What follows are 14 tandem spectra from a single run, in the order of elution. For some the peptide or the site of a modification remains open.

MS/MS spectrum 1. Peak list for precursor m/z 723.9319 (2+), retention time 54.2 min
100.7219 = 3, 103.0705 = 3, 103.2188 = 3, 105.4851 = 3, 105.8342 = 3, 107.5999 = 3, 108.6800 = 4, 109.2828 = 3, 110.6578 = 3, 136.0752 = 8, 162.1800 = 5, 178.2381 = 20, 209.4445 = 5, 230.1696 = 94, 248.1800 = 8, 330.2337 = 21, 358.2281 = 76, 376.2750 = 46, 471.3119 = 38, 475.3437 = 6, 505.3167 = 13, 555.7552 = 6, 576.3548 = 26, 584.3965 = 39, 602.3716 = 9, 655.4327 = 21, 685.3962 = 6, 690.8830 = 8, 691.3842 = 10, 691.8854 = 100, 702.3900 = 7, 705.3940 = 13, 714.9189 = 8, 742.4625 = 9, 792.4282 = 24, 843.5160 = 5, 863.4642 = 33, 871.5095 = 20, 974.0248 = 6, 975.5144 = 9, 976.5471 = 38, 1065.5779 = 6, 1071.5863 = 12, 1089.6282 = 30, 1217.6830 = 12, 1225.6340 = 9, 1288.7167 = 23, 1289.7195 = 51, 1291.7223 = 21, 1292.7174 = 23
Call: [+229.1629]-QILASEAEK[+229.1629] [99%]
Monoisotopic mass: 1445.8495 Da | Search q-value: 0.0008 | Organism: Felis catus | Cleavage: one end was not made by the enzyme | Order not fixed by the main ion series: none
Assigned peaks: 376.2750 (y1); 505.3167 (y2); 576.3548 (y3); 705.3940 (y4); 792.4282 (y5); 863.4642 (y6); 976.5471 (y7); 1089.6282 (y8); 358.2281 (b1); 471.3119 (b2); 584.3965 (b3); 655.4327 (b4); 742.4625 (b5); 871.5095 (b6); 1071.5863 (b8); 330.2337 (a1); 843.5160 (a6); 714.9189 (parent-H2O++); 230.1696 (intact tag)

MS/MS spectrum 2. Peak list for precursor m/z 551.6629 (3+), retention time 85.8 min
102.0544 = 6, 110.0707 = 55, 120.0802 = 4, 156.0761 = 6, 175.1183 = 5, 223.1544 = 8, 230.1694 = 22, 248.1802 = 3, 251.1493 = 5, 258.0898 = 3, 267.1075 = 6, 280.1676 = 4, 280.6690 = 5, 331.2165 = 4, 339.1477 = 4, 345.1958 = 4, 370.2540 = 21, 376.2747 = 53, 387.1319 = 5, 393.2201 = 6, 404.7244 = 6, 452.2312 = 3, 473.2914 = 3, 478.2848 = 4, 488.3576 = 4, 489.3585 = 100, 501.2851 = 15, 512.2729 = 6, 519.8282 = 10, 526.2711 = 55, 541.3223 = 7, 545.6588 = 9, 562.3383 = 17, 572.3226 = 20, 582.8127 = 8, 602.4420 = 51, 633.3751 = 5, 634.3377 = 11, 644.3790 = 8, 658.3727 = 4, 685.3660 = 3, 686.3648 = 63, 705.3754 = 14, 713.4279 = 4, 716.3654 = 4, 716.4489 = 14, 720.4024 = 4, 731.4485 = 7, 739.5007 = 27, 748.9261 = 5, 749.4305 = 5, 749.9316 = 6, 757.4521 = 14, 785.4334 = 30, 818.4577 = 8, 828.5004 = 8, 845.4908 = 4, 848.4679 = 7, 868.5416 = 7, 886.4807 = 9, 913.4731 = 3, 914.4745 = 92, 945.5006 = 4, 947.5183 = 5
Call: [+229.1629]-DGVANVEHILK[+229.1629] [99%]
Monoisotopic mass: 1651.9663 Da | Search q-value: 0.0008 | Organism: Felis catus | Cleavage: one end was not made by the enzyme | Order not fixed by the main ion series: G2-V3
Assigned peaks: 376.2747 (y1); 489.3585 (y2); 602.4420 (y3); 739.5007 (y4); 370.2540 (y4++); 868.5416 (y5); 345.1958 (b1); 501.2851 (b3); 572.3226 (b4); 686.3648 (b5); 785.4334 (b6); 914.4745 (b7); 526.2711 (b8++); 582.8127 (b9++); 473.2914 (a3); 658.3727 (a5); 886.4807 (a7); 545.6588 (parent-H2O+++); 223.1544 (HI-CO internal); 251.1493 (HI internal); 267.1075 (EH internal); 102.0544 (imm(E)); 110.0707 (imm(H)); 230.1694 (intact tag)

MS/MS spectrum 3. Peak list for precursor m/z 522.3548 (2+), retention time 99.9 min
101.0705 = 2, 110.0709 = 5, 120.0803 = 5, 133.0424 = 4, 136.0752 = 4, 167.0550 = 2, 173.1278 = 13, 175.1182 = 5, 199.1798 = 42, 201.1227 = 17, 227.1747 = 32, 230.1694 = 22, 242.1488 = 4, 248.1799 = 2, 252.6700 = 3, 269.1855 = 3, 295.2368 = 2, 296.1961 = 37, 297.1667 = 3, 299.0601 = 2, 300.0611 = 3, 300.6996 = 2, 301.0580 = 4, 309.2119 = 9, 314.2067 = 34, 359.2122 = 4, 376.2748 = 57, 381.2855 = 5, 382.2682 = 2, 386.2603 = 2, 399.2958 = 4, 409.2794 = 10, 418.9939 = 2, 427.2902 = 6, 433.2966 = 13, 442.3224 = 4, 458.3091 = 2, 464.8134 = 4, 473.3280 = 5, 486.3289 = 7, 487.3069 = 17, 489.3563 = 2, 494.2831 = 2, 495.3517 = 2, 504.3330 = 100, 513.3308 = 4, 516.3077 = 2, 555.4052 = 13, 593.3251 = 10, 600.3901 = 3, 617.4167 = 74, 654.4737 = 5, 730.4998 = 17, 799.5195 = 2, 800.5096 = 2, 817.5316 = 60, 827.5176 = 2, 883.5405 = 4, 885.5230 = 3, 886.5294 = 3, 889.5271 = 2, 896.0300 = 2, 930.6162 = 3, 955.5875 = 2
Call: LLSLLQK[+229.1629] [80%] / LISIIQK[+229.1629] [15%]
Assigned peaks (best match): 376.2748 (y1); 504.3330 (y2); 617.4167 (y3); 730.4998 (y4); 817.5316 (y5); 930.6162 (y6); 227.1747 (b2); 314.2067 (b3); 427.2902 (b4); 487.3069 (y2-NH3); 600.3901 (y3-NH3); 799.5195 (y5-H2O); 800.5096 (y5-NH3); 296.1961 (b3-H2O); 409.2794 (b4-H2O); 199.1798 (a2); 399.2958 (a4); 173.1278 (LS-CO internal); 201.1227 (LS internal); 242.1488 (LQ internal); 101.0705 (imm(Q)); 230.1694 (intact tag)

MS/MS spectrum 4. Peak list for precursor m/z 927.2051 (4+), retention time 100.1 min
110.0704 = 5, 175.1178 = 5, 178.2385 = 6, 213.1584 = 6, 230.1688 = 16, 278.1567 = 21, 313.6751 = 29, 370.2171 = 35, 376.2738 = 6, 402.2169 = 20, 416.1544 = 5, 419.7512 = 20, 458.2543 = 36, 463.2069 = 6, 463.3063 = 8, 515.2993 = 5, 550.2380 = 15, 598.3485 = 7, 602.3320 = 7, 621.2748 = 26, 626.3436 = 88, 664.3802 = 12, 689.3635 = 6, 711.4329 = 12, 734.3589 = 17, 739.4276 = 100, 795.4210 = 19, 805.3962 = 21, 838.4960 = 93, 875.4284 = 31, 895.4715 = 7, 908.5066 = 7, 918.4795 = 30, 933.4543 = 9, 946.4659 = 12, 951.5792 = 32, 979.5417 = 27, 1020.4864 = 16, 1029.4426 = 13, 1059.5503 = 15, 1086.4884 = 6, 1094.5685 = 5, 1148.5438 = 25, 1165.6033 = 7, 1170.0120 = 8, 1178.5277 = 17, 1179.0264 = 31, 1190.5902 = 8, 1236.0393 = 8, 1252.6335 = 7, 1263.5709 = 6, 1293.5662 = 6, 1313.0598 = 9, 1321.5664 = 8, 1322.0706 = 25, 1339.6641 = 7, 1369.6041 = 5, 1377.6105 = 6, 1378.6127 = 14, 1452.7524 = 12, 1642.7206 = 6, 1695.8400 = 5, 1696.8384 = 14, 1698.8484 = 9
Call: [+229.1629]-NNPAIVIIGNN[+0.9840]GQIHYDHQNDGASQALASC[+57.0215]QR [95%]
Monoisotopic mass: 3704.7917 Da | Organism: Felis catus | Order not fixed by the main ion series: N1-N2, P3-A4, G9-N10, G12-I14, H15-D17, H18-Q19, G22-A23, C30-Q31
Assigned peaks: 175.1178 (y1); 463.2069 (y3); 550.2380 (y4); 621.2748 (y5); 734.3589 (y6); 805.3962 (y7); 933.4543 (y8); 1020.4864 (y9); 1148.5438 (y11); 1263.5709 (y12); 1377.6105 (y13); 1642.7206 (y15); 1029.4426 (y18++); 1178.5277 (y21++); 1236.0393 (y22++); 1321.5664 (y24++); 458.2543 (b2); 626.3436 (b4); 739.4276 (b5); 838.4960 (b6); 951.5792 (b7); 1170.0120 (y21-NH3++); 1313.0598 (y24-NH3++); 1369.6041 (y25-NH3++); 598.3485 (a4); 711.4329 (a5); 213.1584 (IV internal); 416.1544 (HYD internal); 110.0704 (imm(H)); 230.1688 (intact tag); 1179.0264 (y21++ isotope)

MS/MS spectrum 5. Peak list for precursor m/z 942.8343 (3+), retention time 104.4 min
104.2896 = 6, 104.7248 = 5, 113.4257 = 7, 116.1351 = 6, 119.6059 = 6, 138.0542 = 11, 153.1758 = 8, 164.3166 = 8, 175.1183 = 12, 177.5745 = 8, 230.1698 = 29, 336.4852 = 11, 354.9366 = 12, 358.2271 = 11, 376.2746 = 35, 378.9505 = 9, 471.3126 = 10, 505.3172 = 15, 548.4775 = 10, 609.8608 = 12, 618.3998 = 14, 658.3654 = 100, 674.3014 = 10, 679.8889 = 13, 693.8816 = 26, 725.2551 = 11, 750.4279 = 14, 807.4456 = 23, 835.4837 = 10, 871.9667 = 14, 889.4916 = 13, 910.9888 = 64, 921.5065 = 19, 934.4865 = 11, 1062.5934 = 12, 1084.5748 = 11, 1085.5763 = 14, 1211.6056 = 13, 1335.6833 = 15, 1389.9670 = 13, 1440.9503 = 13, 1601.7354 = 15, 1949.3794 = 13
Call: [+229.1629]-QIK[+229.1629]ENEN[+0.9840]AINEYSSELEK[+229.1629] [65%] / [+229.1629]-QIK[+229.1629]EN[+0.9840]ENAINEYSSELEK[+229.1629] [30%]
Organism: Felis catus
Assigned peaks (best match): 376.2746 (y1); 505.3172 (y2); 618.3998 (y3); 921.5065 (y6); 1084.5748 (y7); 358.2271 (b1); 471.3126 (b2); 658.3654 (b7++); 693.8816 (b8++); 750.4279 (b9++); 807.4456 (b10++); 871.9667 (b11++); 230.1698 (intact tag); 1085.5763 (y7 isotope)

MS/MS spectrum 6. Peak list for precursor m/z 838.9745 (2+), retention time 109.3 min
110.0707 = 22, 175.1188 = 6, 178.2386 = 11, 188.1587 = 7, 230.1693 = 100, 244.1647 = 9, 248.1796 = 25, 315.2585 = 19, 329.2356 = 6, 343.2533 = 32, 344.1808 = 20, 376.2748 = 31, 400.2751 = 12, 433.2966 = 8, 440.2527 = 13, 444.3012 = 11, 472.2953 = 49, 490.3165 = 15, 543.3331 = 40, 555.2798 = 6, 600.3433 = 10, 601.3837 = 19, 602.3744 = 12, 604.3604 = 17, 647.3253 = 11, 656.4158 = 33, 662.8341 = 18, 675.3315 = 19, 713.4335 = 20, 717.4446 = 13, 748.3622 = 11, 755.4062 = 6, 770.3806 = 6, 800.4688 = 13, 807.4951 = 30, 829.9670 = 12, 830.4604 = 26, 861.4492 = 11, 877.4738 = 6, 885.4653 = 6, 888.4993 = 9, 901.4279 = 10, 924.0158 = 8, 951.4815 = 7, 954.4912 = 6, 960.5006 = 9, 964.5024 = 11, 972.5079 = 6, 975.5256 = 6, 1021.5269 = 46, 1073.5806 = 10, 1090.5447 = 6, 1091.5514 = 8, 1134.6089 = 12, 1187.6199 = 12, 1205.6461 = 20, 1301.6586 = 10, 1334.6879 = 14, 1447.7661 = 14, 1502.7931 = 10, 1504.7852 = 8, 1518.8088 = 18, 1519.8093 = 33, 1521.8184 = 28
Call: [+229.1629]-LEALGSC[+57.0215]LNNK[+229.1629] [99%]
Monoisotopic mass: 1675.9333 Da | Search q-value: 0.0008 | Cleavage: one end was not made by the enzyme | Order not fixed by the main ion series: none
Assigned peaks: 376.2748 (y1); 490.3165 (y2); 604.3604 (y3); 717.4446 (y4); 877.4738 (y5); 964.5024 (y6); 1021.5269 (y7); 1134.6089 (y8); 1205.6461 (y9); 1334.6879 (y10); 343.2533 (b1); 472.2953 (b2); 543.3331 (b3); 656.4158 (b4); 713.4335 (b5); 800.4688 (b6); 960.5006 (b7); 1073.5806 (b8); 1187.6199 (b9); 1301.6586 (b10); 315.2585 (a1); 444.3012 (a2); 829.9670 (parent-H2O++); 830.4604 (parent-NH3++); 230.1693 (intact tag)

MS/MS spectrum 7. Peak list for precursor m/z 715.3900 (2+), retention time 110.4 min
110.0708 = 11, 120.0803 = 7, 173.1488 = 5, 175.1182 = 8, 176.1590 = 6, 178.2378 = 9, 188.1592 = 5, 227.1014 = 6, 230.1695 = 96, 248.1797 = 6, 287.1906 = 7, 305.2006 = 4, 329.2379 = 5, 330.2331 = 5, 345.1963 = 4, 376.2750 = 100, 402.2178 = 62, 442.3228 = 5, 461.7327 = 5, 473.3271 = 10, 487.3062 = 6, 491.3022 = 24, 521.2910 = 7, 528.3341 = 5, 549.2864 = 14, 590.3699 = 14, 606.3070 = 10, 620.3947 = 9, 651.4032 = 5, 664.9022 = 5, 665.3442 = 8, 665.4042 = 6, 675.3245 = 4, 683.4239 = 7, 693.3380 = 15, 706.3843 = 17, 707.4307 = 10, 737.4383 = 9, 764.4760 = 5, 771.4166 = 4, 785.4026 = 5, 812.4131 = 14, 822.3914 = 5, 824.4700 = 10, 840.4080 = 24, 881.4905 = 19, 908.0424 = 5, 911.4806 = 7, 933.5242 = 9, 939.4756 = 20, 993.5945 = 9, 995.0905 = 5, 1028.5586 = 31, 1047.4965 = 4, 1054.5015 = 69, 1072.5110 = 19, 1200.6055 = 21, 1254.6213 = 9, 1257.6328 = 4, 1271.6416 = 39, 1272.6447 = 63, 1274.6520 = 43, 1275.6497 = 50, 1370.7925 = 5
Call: [+229.1629]-GDFGSFVDK[+229.1629] [99%]
Monoisotopic mass: 1428.7655 Da | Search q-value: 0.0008 | Organism: Felis catus | Cleavage: one end was not made by the enzyme | Order not fixed by the main ion series: none
Assigned peaks: 376.2750 (y1); 491.3022 (y2); 590.3699 (y3); 737.4383 (y4); 824.4700 (y5); 881.4905 (y6); 1028.5586 (y7); 287.1906 (b1); 402.2178 (b2); 549.2864 (b3); 606.3070 (b4); 693.3380 (b5); 840.4080 (b6); 939.4756 (b7); 1054.5015 (b8); 675.3245 (b5-H2O); 822.3914 (b6-H2O); 521.2910 (a3); 665.3442 (a5); 812.4131 (a6); 911.4806 (a7); 706.3843 (parent-H2O++); 120.0803 (imm(F)); 230.1695 (intact tag)

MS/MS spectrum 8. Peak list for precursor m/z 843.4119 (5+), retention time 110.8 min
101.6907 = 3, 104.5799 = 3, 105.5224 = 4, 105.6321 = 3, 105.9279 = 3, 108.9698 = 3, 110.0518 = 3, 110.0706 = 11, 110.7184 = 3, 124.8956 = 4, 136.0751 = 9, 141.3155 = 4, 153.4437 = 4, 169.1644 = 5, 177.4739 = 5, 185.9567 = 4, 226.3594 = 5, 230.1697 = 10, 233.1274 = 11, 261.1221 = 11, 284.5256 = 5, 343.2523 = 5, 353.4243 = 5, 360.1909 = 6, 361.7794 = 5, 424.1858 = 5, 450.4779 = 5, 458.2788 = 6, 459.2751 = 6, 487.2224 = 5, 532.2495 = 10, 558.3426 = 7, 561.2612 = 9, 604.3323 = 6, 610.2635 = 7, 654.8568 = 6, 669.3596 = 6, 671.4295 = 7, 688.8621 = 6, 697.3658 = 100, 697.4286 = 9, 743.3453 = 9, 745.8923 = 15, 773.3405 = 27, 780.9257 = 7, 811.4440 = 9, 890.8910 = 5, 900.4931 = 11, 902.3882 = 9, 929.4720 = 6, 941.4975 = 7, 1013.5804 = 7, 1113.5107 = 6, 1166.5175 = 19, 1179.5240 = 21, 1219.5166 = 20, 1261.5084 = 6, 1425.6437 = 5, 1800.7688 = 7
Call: [+229.1629]-SAAVINDLHGEGPPPPVPPAEHPNPC[+57.0215]LPGYEPDEQER at M+1 [90%]
Monoisotopic mass: 4211.0221 Da | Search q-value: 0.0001 | Organism: Felis catus | Order not fixed by the main ion series: S1-A3, N6-D7, H9-G10, E11-G12, P14-V17, P18-H22, P23-L27, P28-Y30, P32-D33, E34-R37
Assigned peaks: 561.2612 (y4); 773.3405 (y6); 902.3882 (y7); 1219.5166 (y10); 610.2635 (y10++); 1800.7688 (y15); 1166.5175 (y20++); 459.2751 (b3); 558.3426 (b4); 671.4295 (b5); 900.4931 (b7); 1013.5804 (b8); 604.3323 (b10++); 697.3658 (b12++); 745.8923 (b13++); 532.2495 (PPAEH internal); 110.0706 (imm(H)); 136.0751 (imm(Y)); 230.1697 (intact tag)

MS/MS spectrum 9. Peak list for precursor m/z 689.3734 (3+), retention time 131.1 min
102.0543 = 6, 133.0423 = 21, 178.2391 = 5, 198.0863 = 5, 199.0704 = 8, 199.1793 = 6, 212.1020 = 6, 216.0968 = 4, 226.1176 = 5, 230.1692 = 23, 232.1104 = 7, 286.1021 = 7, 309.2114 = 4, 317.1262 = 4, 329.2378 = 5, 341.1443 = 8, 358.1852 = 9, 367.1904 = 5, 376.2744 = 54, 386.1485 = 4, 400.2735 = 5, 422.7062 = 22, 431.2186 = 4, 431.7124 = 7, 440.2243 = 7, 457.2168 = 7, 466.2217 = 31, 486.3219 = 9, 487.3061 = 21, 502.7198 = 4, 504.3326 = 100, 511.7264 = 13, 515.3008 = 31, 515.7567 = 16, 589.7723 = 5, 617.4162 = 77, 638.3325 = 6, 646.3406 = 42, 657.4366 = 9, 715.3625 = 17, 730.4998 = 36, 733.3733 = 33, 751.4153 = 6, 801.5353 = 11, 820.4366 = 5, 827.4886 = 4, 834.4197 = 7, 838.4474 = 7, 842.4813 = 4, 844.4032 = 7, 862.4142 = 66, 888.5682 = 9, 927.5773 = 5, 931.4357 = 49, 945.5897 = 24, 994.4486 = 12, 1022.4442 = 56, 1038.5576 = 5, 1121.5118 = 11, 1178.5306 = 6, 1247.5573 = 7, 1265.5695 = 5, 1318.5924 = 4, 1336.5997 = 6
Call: [+229.1629]-VADMSEC[+57.0215]VGSALIQK[+229.1629] [99%]
Monoisotopic mass: 2065.0953 Da | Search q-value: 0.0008 | Organism: Felis catus | Cleavage: one end was not made by the enzyme | Order not fixed by the main ion series: none
Assigned peaks: 376.2744 (y1); 504.3326 (y2); 617.4162 (y3); 309.2114 (y3++); 730.4998 (y4); 801.5353 (y5); 888.5682 (y6); 945.5897 (y7); 329.2378 (b1); 400.2735 (b2); 515.3008 (b3); 646.3406 (b4); 733.3733 (b5); 862.4142 (b6); 1022.4442 (b7); 1121.5118 (b8); 1178.5306 (b9); 1265.5695 (b10); 1336.5997 (b11); 486.3219 (y2-H2O); 927.5773 (y7-H2O); 715.3625 (b5-H2O); 844.4032 (b6-H2O); 1247.5573 (b10-H2O); 1318.5924 (b11-H2O); 487.3061 (a3); 834.4197 (a6); 994.4486 (a7); 198.0863 (GSA-H2O internal); 216.0968 (GSA internal); 317.1262 (C[+57.0215]VG internal); 102.0543 (imm(E)); 133.0423 (imm(C(cam))); 230.1692 (intact tag)

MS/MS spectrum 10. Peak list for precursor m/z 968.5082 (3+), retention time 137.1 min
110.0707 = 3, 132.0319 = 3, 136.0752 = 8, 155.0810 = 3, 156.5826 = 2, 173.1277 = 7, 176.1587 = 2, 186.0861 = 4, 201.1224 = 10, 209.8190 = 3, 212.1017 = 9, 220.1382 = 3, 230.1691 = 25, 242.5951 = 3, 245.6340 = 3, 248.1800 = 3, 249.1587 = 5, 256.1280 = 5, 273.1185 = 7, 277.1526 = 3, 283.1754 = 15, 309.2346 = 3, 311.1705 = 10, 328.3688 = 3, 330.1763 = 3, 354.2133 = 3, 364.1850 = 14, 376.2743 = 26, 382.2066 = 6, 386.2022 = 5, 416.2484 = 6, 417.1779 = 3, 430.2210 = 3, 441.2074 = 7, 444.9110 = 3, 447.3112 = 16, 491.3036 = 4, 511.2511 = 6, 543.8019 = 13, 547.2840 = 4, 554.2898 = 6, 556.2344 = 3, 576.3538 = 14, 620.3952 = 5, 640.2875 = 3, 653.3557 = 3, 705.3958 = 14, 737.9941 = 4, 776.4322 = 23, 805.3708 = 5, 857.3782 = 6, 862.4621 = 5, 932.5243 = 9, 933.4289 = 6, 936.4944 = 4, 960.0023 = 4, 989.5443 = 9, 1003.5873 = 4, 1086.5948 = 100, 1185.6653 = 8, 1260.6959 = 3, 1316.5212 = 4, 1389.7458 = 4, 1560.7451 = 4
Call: TVYISGQIGMDPASGQLVPGGVAEEAK[+229.1629] [90%]
Monoisotopic mass: 2902.4949 Da | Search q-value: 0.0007 | Organism: Felis catus | Order not fixed by the main ion series: T1-V2, I4-I8, G9-L17, G21-V22
Assigned peaks: 376.2743 (y1); 447.3112 (y2); 576.3538 (y3); 705.3958 (y4); 776.4322 (y5); 932.5243 (y7); 989.5443 (y8); 1086.5948 (y9); 543.8019 (y9++); 1185.6653 (y10); 201.1224 (b2); 364.1850 (b3); 862.4621 (b8); 173.1277 (a2); 155.0810 (PG internal); 186.0861 (GQ internal); 212.1017 (PGG internal); 249.1587 (YI-CO internal); 256.1280 (PAS internal); 273.1185 (SGQ internal); 277.1526 (YI internal); 311.1705 (VPGG internal); 382.2066 (PGGVA internal); 386.2022 (ISGQ internal); 417.1779 (IGMD internal); 441.2074 (PASGQ internal); 511.2511 (PGGVAE internal); 554.2898 (PASGQL internal); 136.0752 (imm(Y)); 230.1691 (intact tag)

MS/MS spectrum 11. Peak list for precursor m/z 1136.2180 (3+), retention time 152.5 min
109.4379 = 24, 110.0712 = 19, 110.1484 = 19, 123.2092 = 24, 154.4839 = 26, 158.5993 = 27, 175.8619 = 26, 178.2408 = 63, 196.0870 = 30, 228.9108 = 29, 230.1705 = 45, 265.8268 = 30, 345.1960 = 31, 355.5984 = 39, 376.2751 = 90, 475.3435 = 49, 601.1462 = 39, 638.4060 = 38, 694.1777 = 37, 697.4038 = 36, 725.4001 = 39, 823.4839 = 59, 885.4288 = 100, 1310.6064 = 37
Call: [+229.1629]-DSPPVC[+57.0215]PVDASGC[+57.0215]FTAEVTDFTGQYVK[+229.1629] at M+1 [90%]
Monoisotopic mass: 3404.6310 Da | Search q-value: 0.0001 | Organism: Felis catus | Order not fixed by the main ion series: S2-V5, P7-T22, G23-Q24
Assigned peaks: 376.2751 (y1); 475.3435 (y2); 638.4060 (y3); 823.4839 (y5); 345.1960 (b1); 725.4001 (b5); 885.4288 (b6); 697.4038 (a5); 230.1705 (intact tag)

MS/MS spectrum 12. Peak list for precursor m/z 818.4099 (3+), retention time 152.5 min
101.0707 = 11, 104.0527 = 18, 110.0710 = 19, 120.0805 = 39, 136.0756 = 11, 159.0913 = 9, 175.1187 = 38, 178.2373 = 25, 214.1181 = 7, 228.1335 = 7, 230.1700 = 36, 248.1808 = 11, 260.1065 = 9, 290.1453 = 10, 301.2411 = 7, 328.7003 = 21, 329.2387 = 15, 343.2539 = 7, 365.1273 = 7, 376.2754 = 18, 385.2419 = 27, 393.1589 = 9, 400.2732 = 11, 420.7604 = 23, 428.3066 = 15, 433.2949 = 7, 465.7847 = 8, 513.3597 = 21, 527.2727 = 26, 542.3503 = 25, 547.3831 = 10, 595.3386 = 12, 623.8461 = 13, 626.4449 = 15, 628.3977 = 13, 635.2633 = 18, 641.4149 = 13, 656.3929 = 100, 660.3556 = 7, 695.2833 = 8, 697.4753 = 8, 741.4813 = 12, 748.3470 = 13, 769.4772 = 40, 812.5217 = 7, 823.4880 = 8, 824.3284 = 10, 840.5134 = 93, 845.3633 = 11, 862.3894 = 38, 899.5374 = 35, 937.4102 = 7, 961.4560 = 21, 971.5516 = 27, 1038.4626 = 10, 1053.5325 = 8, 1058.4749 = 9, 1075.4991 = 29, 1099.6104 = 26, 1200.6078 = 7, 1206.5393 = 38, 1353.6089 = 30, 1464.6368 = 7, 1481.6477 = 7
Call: [+229.1629]-VVNNLAMQFMNVNLSEEDR at M+1 [99%]
Monoisotopic mass: 2451.2089 Da | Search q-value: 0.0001 | Organism: Felis catus | Order not fixed by the main ion series: S15-E17
Assigned peaks: 175.1187 (y1); 290.1453 (y2); 635.2633 (y5); 748.3470 (y6); 862.3894 (y7); 961.4560 (y8); 1075.4991 (y9); 1206.5393 (y10); 1353.6089 (y11); 329.2387 (b1); 428.3066 (b2); 542.3503 (b3); 656.3929 (b4); 769.4772 (b5); 840.5134 (b6); 971.5516 (b7); 1099.6104 (b8); 845.3633 (y7-NH3); 1058.4749 (y9-NH3); 1464.6368 (y12-NH3); 823.4880 (b6-NH3); 301.2411 (a1); 628.3977 (a4); 741.4813 (a5); 812.5217 (a6); 214.1181 (VN internal); 228.1335 (NL internal); 260.1065 (MQ internal); 393.1589 (FMN internal); 101.0707 (imm(Q)); 104.0527 (imm(M)); 120.0805 (imm(F)); 230.1700 (intact tag)

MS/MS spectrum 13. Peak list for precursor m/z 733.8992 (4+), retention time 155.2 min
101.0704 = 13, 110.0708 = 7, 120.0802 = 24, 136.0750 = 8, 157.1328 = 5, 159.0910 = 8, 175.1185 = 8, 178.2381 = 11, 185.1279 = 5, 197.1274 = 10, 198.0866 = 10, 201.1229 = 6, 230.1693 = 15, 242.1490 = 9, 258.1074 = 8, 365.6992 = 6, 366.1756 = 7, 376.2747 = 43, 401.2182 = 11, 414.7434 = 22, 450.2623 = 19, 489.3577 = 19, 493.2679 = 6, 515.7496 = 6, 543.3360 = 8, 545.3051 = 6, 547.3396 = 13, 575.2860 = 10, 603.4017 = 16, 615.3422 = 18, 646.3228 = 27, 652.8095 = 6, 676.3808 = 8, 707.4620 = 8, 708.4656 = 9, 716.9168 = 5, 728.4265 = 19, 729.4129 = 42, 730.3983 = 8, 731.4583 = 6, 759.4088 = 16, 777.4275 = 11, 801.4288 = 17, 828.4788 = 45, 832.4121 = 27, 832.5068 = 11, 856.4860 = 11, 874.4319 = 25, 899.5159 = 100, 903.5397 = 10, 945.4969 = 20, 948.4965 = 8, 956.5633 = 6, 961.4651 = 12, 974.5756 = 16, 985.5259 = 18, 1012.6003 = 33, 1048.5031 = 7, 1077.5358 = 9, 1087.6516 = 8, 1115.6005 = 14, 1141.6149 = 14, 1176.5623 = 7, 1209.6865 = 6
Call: [+229.1629]-SEEALDSSQQLQADILAATQNLK[+229.1629] at M+1 [99%]
Monoisotopic mass: 2930.5602 Da | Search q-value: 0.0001 | Organism: Felis catus | Order not fixed by the main ion series: S1-E3, Q10-L16
Assigned peaks: 376.2747 (y1); 489.3577 (y2); 603.4017 (y3); 731.4583 (y4); 832.5068 (y5); 903.5397 (y6); 974.5756 (y7); 575.2860 (b3); 646.3228 (b4); 759.4088 (b5); 874.4319 (b6); 961.4651 (b7); 1048.5031 (b8); 1176.5623 (b9); 956.5633 (y7-H2O); 101.0704 (imm(Q)); 230.1693 (intact tag)

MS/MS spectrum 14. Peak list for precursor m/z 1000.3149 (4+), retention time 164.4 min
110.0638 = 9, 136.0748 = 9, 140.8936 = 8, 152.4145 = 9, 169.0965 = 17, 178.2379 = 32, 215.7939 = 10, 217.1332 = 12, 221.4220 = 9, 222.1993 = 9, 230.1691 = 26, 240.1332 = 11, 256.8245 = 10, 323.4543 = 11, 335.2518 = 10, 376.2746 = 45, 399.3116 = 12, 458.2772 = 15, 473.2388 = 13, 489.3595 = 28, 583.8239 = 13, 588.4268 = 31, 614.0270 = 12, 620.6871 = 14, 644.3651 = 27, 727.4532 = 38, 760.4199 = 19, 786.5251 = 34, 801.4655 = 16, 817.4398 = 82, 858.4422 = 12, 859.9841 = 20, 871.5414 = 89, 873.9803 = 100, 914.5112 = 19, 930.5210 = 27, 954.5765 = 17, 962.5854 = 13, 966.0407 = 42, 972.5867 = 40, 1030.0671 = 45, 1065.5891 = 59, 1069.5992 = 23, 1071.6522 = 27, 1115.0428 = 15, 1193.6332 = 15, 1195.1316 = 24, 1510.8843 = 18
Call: [+229.1629]-LLLADEN[+0.9840]GHVGGINLLAAGAMAGVPAASLVTPADVIK[+229.1629] [80%]
Assigned peaks: 376.2746 (y1); 489.3595 (y2); 588.4268 (y3); 871.5414 (y6); 972.5867 (y7); 1071.6522 (y8); 1193.6332 (b9); 760.4199 (b13++); 817.4398 (b14++); 873.9803 (b15++); 930.5210 (b16++); 966.0407 (b17++); 1030.0671 (b19++); 1065.5891 (b20++); 1195.1316 (b23++); 954.5765 (y7-H2O); 169.0965 (PA internal); 240.1332 (PAA internal); 230.1691 (intact tag)

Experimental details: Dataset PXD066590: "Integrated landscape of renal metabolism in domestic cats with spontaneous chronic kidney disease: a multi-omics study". Organism: Felis catus. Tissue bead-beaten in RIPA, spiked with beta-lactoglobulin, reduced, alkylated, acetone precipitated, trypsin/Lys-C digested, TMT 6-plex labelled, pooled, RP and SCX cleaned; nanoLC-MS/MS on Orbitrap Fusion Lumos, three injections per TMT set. Sample conditions: material: kidney cortex. Proteins were cut into peptides with trypsin. Tandem mass spectra were obtained on Orbitrap Fusion Lumos.